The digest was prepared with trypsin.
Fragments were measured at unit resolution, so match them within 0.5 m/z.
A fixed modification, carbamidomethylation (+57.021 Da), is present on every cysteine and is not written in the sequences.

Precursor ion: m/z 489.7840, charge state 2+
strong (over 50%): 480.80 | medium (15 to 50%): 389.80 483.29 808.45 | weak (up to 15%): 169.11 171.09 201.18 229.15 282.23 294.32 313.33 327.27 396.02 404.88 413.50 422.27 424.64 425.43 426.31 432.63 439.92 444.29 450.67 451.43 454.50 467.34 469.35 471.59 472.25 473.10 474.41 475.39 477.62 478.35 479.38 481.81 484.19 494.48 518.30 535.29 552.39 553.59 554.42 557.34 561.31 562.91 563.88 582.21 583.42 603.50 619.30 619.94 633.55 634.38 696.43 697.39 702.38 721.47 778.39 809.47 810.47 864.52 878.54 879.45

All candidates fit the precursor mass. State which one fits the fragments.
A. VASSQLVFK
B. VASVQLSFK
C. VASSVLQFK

Option C: VASSVLQFK.

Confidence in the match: 99%
Peak identities: b2 (171.09), y2 (294.32), y3 (422.27), b5 (444.29), precursor-H2O 2+ (480.80), y4-NH3 (518.30), y4 (535.29), b6 (557.34), y5 (634.38), y6 (721.47), y7 (808.45), y7 isotope (809.47), y8 (879.45)